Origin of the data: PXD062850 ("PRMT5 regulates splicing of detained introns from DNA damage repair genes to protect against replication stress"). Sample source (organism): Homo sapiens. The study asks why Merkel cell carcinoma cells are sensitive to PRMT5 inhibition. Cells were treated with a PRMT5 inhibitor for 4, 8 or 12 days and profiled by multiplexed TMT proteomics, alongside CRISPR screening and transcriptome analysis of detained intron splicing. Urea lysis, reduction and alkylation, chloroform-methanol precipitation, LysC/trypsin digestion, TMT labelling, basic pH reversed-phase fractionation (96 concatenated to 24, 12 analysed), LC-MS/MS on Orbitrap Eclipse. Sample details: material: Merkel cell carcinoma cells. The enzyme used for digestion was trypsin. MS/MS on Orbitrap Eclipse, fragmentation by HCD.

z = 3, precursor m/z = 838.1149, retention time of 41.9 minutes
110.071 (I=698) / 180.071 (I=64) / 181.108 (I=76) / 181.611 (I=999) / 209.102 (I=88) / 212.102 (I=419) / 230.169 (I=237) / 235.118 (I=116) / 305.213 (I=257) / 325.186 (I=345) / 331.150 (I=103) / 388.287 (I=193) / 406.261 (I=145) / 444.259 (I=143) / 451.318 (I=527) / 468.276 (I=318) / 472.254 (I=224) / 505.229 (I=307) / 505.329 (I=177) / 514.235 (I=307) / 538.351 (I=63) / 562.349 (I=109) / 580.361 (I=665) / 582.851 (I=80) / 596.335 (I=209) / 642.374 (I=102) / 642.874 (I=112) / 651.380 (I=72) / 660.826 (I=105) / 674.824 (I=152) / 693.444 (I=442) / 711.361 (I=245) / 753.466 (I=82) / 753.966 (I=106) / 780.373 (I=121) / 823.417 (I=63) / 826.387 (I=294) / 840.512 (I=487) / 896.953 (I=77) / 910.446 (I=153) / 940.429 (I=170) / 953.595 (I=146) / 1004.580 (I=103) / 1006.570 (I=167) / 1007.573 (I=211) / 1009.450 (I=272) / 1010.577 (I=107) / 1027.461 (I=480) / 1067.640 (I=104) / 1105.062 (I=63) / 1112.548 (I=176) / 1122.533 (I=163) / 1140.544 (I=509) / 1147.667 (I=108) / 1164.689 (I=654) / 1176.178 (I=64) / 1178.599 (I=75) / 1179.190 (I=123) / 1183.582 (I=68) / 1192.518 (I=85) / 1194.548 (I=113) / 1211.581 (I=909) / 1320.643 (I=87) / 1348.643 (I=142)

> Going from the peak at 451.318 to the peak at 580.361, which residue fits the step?
The observed gap, 129.043, agrees with the residue mass of glutamate (E), 129.043.

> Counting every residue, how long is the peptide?
Number of residues: 16.

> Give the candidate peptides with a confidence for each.
#1 [+304.2071]-YQDDNSLAHPNLFIEK[+304.2071] [0.99]

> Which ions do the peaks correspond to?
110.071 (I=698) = immonium H / 180.071 (I=64) = ? / 181.108 (I=76) = int(AH-CO) / 181.611 (I=999) = ? / 209.102 (I=88) = int(AH) / 212.102 (I=419) = int(PN) / 230.169 (I=237) = ? / 235.118 (I=116) = int(HP) / 305.213 (I=257) = cleaved tag / 325.186 (I=345) = int(PNL) / 331.150 (I=103) = ? / 388.287 (I=193) = ? / 406.261 (I=145) = ? / 444.259 (I=143) = ? / 451.318 (I=527) = y1 / 468.276 (I=318) = b1 / 472.254 (I=224) = int(PNLF) / 505.229 (I=307) = ? / 505.329 (I=177) = ? / 514.235 (I=307) = ? / 538.351 (I=63) = ? / 562.349 (I=109) = y2-H2O / 580.361 (I=665) = y2 / 582.851 (I=80) = y7++ / 596.335 (I=209) = b2 / 642.374 (I=102) = y8-H2O++ / 642.874 (I=112) = y8-H2O++ M+1 / 651.380 (I=72) = y8++ / 660.826 (I=105) = ? / 674.824 (I=152) = b9++ / 693.444 (I=442) = y3 / 711.361 (I=245) = b3 / 753.466 (I=82) = ? / 753.966 (I=106) = ? / 780.373 (I=121) = b11++ / 823.417 (I=63) = ? / 826.387 (I=294) = b4 / 840.512 (I=487) = y4 / 896.953 (I=77) = ? / 910.446 (I=153) = b13++ / 940.429 (I=170) = b5 / 953.595 (I=146) = y5 / 1004.580 (I=103) = ? / 1006.570 (I=167) = ? / 1007.573 (I=211) = ? / 1009.450 (I=272) = b6-H2O / 1010.577 (I=107) = ? / 1027.461 (I=480) = b6 / 1067.640 (I=104) = y6 / 1105.062 (I=63) = ? / 1112.548 (I=176) = a7 / 1122.533 (I=163) = b7-H2O / 1140.544 (I=509) = b7 / 1147.667 (I=108) = y7-NH3 / 1164.689 (I=654) = y7 / 1176.178 (I=64) = ? / 1178.599 (I=75) = ? / 1179.190 (I=123) = ? / 1183.582 (I=68) = a8 / 1192.518 (I=85) = ? / 1194.548 (I=113) = b8-NH3 / 1211.581 (I=909) = b8 / 1320.643 (I=87) = a9 / 1348.643 (I=142) = b9

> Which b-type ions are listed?
b1, b2, b3, b4, b5, b6, b7, b8, b9, b11 and b13.

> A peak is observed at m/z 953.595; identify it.
The peak at m/z 953.595 belongs to y5, i.e. the last 5 residues (LFIEK), charge 1+.